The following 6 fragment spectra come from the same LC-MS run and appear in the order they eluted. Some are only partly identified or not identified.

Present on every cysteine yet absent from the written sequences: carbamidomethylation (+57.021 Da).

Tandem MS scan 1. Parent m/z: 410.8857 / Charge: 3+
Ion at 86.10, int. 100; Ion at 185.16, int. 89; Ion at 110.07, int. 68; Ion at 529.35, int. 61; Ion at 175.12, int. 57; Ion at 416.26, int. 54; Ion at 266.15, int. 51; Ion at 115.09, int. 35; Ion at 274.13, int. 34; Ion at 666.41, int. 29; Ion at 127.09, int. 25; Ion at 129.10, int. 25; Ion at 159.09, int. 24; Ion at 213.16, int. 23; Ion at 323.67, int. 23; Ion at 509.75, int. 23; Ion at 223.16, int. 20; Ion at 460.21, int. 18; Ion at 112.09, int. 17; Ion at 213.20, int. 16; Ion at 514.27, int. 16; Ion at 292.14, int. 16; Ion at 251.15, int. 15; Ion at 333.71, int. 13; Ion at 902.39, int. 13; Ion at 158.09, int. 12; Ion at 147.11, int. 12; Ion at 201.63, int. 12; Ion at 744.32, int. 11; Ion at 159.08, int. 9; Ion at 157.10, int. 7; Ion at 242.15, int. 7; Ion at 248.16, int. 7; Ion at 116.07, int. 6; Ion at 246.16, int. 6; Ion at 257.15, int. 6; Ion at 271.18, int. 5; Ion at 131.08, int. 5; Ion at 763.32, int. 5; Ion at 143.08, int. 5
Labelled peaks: nothing assigned
Call: none found

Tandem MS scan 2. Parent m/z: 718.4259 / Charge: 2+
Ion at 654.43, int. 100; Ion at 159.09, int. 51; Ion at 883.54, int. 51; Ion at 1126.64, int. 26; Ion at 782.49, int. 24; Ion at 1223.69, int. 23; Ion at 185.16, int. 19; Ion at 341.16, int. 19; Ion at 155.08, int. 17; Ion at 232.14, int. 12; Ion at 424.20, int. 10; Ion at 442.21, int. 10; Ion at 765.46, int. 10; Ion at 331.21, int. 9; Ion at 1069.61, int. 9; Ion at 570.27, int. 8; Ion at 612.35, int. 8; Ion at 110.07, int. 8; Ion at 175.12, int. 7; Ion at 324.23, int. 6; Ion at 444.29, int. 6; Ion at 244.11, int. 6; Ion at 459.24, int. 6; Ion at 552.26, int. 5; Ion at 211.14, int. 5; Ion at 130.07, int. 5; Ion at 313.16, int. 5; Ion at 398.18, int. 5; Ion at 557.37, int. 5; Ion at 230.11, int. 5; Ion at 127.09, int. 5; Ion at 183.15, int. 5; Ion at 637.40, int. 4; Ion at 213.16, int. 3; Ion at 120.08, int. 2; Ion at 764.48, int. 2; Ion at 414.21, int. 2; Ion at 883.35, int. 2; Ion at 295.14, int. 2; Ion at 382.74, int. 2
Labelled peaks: nothing assigned
Call: no confident match

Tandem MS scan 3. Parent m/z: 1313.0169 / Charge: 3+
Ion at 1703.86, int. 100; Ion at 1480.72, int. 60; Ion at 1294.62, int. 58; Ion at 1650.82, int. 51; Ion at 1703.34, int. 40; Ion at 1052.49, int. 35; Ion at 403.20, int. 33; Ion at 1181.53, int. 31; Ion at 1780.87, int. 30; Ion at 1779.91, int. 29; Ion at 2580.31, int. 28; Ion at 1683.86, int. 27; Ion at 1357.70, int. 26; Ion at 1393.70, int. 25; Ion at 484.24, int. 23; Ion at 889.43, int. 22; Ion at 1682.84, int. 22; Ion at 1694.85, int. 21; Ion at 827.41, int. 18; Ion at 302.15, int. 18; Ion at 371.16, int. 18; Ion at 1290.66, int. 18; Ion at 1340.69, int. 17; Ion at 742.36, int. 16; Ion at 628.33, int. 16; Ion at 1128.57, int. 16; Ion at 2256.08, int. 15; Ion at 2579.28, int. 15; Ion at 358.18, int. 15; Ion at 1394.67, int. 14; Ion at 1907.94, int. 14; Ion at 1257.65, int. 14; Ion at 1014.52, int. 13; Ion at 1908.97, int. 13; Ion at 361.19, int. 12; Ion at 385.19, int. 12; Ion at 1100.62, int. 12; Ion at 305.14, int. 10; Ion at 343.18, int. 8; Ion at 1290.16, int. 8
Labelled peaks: 628.33 (y6), 742.36 (y7 +N), 889.43 (y8 +F), 1052.49 (y9 +Y), 1181.53 (y10 +E), 1294.62 (y11 +L), 1393.70 (y12 +V), 1480.72 (y13 +S), 1650.82 (y15 +GL), 1907.94 (y17 +KE), 2256.08 (y20 +SNF), 1128.57 (y20²⁺), 2579.28 (y23 +PII), 1290.16 (y23²⁺), 1340.69 (y24²⁺ +T), 1703.34 (y31²⁺), 302.15 (b3 +GLM), 403.20 (b4 +T), 1014.52 (b10), 1357.70 (b13 +IET), 1694.85 (y31-NH3²⁺), 385.19 (b4-H2O), 343.18 (internal MTK-H2O), 361.19 (internal MTK), 371.16 (internal PSGE), 484.24 (internal PSGEI), 1290.66 (y23²⁺ M+1), 1703.86 (y31²⁺ M+1)
Call: GLMTKPSGEIIETPIISNFKEGLSVLEYFNSTHGAR with an M+1 precursor
How sure: fairly high, 85%
Also possible: GLMTKPSGEIIETPIISN(+0.98)FKEGLSVLEYFNSTHGAR - very low, 5%
Formula: C176H279N45O55S
Monoisotopic mass: 3935.0139 Da
Intensity explained: 76%

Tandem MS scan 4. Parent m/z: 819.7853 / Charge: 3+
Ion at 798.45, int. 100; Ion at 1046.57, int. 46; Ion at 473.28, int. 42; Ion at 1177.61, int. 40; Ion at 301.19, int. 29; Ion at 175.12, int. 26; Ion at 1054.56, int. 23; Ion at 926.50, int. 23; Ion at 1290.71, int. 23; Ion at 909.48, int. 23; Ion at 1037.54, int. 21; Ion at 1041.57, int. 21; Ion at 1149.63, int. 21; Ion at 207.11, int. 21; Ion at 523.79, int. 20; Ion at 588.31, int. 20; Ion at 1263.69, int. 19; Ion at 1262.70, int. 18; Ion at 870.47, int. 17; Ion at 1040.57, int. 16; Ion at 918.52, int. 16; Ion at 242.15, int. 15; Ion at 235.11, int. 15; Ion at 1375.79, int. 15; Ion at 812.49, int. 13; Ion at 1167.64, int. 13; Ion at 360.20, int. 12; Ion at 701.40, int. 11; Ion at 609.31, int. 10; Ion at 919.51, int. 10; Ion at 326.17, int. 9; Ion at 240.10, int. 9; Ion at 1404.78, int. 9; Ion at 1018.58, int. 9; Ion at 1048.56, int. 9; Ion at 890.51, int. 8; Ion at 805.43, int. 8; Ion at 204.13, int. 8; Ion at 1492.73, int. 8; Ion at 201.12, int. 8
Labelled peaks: 175.12 (y1 +R), 360.20 (y3 +AN), 473.28 (y4 +L), 588.31 (y5 +N(+0.98)), 701.40 (y6 +L), 798.45 (y7 +P), 926.50 (y8 +Q), 1054.56 (y9 +Q), 1167.64 (y10 +L), 235.11 (b2 +AY), 609.31 (b5 +FAR), 805.43 (b7 +PV), 918.52 (b8 +L), 1046.57 (b9 +Q), 523.79 (b9²⁺), 1177.61 (b10 +M), 1290.71 (b11 +L), 909.48 (y8-NH3), 1037.54 (y9-NH3), 1263.69 (y11-NH3), 870.47 (b15-NH3²⁺), 1040.57 (b18-H2O²⁺), 207.11 (a2), 1018.58 (a9), 1149.63 (a10), 1262.70 (a11), 242.15 (internal LQ), 326.17 (internal PLN(+0.98))
Call: AYFARPVLQMLLQQPLN(+0.98)LANR
How sure: low, 50%
Also possible: AYFARPVLQMLLQQPLN(+0.98)IANR - low, 50%

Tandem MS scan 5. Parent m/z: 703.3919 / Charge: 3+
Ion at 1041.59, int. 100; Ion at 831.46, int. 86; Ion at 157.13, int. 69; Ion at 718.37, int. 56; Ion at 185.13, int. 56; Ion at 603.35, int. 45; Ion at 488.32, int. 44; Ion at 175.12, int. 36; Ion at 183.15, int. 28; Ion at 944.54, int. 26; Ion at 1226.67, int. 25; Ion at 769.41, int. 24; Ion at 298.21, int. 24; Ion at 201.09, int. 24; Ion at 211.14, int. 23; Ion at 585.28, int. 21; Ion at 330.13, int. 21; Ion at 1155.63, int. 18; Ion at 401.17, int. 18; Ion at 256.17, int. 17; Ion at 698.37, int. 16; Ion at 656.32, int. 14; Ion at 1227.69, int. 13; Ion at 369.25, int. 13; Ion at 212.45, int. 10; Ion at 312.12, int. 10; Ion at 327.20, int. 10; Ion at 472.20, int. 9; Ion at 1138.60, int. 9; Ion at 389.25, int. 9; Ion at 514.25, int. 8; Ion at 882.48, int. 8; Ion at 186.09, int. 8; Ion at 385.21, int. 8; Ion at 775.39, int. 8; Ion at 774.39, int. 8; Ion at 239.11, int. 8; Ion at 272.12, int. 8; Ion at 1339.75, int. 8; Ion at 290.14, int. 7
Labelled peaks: nothing assigned
Call: none found

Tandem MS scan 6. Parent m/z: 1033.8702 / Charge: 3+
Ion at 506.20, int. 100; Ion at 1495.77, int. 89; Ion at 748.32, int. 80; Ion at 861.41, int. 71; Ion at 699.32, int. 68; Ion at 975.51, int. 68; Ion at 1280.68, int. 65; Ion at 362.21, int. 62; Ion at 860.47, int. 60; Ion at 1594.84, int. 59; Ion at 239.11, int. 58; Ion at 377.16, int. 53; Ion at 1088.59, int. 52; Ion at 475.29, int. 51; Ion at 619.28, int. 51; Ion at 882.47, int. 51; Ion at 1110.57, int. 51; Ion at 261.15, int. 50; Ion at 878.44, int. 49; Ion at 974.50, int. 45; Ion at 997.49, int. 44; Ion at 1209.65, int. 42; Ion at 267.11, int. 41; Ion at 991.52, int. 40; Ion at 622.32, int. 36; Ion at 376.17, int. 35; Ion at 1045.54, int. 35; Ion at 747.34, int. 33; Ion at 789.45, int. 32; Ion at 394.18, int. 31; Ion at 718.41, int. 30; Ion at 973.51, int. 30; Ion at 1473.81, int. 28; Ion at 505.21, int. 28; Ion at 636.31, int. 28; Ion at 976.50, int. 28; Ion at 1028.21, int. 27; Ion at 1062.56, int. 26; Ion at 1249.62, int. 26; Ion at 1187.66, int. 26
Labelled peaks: 261.15 (y2 +NK), 362.21 (y3 +T), 475.29 (y4 +L), 718.41 (y7 +GSV), 789.45 (y8 +A), 997.49 (y10 +D(+21.98)A), 1110.57 (y11 +L), 1209.65 (y12 +V), 1280.68 (y13 +A), 1495.77 (y15 +SQ), 1594.84 (y16 +V), 394.18 (b3 +QQH), 636.31 (b5 +EI), 878.44 (b7 +EL), 991.52 (b8 +I), 1062.56 (b9 +A), 239.11 (b2-H2O), 376.17 (b3-H2O), 377.16 (b3-NH3), 505.21 (b4-H2O), 506.20 (b4-NH3), 619.28 (b5-NH3), 747.34 (b6-H2O), 748.32 (b6-NH3), 861.41 (b7-NH3), 973.51 (b8-H2O), 974.50 (b8-NH3), 1045.54 (b9-NH3), 1028.21 (p-NH3³⁺), 267.11 (internal HE)
Call: QQHEIELIASENIVSQAVLDAAGSVLTNK + a sodium ion in place of a proton (+21.982 Da) (site open)
How sure: fairly high, 90%

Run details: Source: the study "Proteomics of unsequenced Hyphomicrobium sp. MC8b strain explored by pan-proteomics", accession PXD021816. The biological material was derived from Hyphomicrobium sp. MC8b. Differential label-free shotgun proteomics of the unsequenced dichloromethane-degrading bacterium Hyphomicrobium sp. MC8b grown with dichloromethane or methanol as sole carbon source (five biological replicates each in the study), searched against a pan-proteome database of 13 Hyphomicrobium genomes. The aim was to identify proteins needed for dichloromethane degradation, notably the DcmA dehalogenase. The sample: strain: MC8b; material: cells; medium: mineral minimal medium; time: exponential phase; genome: PRJEB40967. The digest was prepared with trypsin. The instrument in this experiment was Q Exactive HF.